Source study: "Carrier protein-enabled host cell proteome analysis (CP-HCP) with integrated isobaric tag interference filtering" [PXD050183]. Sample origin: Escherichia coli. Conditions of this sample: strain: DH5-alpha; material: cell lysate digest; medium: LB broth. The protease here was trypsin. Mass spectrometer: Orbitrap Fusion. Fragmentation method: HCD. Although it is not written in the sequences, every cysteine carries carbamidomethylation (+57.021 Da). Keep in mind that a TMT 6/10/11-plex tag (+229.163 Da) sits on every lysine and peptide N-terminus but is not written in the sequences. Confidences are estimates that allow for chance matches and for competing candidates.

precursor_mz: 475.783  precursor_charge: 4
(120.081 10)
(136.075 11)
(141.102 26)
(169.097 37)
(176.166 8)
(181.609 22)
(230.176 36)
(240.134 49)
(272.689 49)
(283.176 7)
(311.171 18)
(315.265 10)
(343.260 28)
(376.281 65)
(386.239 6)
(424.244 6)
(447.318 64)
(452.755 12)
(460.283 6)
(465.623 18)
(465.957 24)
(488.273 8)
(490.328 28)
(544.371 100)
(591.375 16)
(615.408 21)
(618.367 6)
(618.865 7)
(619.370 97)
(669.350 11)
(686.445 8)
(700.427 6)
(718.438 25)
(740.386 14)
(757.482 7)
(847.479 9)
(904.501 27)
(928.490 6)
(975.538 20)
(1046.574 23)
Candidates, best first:
#1 IFEVEGAAPAAAPAK (near certain)
Chemical formula: C82[13C]8H144N18[15N]2O24 | Calculated mass: 1899.0871 Da | Bond coverage: 14 of 14 | Source protein: Dihydrolipoyllysine-residue acetyltransferase component of pyruvate dehydrogenase complex (aceF, P06959) | Specificity: one end was not made by the enzyme
What each peak is:
- 120.081: immonium F
- 141.102: int. AP-CO
- 169.097: int. AP
- 240.134: int. AAP
- 272.689: y3^2
- 315.265: a1
- 343.260: b1
- 376.281: y1
- 447.318: y2
- 490.328: b2
- 544.371: y3
- 591.375: a3
- 615.408: y4
- 619.370: b3
- 686.445: y5
- 700.427: b4-H2O
- 718.438: b4
- 757.482: y6
- 847.479: b5
- 904.501: b6
- 975.538: b7
- 1046.574: b8